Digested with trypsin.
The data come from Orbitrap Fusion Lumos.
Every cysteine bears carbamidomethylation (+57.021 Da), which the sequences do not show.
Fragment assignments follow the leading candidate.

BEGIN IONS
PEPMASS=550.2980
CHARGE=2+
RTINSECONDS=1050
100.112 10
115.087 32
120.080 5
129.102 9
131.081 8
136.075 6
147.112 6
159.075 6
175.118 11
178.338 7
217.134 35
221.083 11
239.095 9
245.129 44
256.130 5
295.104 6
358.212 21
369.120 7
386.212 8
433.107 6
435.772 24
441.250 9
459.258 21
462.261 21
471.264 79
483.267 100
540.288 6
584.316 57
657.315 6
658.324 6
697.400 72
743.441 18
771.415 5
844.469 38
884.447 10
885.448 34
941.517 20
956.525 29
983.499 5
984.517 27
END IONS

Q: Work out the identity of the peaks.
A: 175.118 = y1 +R; 386.212 = y4 +GPG; 483.267 = y5 +P; 584.316 = y6 +T; 697.400 = y7 +L; 844.469 = y8 +F; 941.517 = y9 +P; 471.264 = y9++; 159.075 = b2 +SA; 256.130 = b3 +P; 462.261 = y9-H2O++; 131.081 = a2; 217.134 = internal PF-CO; 245.129 = internal PF; 358.212 = internal PFL; 459.258 = internal PFLT; 120.080 = Imm-F

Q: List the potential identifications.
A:
  SAPFLTPGPGR (0.99)